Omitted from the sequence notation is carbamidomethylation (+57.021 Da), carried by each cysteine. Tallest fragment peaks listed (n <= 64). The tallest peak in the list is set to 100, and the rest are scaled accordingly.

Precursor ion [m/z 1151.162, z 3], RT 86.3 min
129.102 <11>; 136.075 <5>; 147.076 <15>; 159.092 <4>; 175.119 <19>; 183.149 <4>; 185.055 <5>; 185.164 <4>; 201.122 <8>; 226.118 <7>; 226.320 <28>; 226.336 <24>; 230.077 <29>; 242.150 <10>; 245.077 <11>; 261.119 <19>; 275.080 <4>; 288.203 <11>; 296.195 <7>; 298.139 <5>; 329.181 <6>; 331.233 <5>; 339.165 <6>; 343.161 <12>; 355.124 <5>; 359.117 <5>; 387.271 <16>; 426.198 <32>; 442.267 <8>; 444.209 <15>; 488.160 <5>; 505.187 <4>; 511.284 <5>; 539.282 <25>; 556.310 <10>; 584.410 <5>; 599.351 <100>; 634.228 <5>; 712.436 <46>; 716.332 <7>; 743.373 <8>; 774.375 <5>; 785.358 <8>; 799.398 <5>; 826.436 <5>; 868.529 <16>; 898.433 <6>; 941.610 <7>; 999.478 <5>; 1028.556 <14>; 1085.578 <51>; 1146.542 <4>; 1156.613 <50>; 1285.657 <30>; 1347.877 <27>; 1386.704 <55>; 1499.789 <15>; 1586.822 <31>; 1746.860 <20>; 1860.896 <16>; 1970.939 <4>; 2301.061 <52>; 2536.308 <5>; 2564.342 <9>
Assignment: DNLTLWTSDMQGDGEEQNKEALQDVEDENQ - fairly high, 90%
Elemental formula: C140H215N39O61S
Explained intensity: 17%
Protein match: 14-3-3 protein epsilon (Ywhae, P62260)
Location: 226-255
Species: Rattus norvegicus
Observed mass: 3450.464 Da
Residues the ladder does not order: D1-N2, L5-W6, T7-V25, D27-E28
Explained peaks: y(1) (147.076), y(2) (261.119), y(4) (505.187), y(5) (634.228), b(2) (230.077), b(3) (343.161), b(4) (444.209), b(6) (743.373), y(4)-NH3 (488.160), b(4)-H2O (426.198), b(5)-H2O (539.282), immonium W (159.092)
Apparently also in the isolation window: LSLQNCSLTEAGCGVLPDVLR/2 at m/z 1151.58, with y(1) (175.119), b(2) (201.122), y(2) (288.203), y(3) (387.271), b(4) (442.267), b(5) (556.310), y(5) (599.351), y(6) (712.436), y(8) (868.529), y(9) (1028.556), y(10) (1085.578), b(10) (1146.542), y(11) (1156.613), y(12) (1285.657), y(13) (1386.704), y(14) (1499.789), y(15) (1586.822), y(16) (1746.860), y(17) (1860.896)

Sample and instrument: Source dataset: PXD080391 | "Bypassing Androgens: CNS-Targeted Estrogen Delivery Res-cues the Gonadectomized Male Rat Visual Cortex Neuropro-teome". Organism of origin: Rattus norvegicus. Sample details: strain: Brown Norway; material: visual cortex; treatment: orchiectomy. Proteins were digested with trypsin. Data were collected on Orbitrap Exploris 480.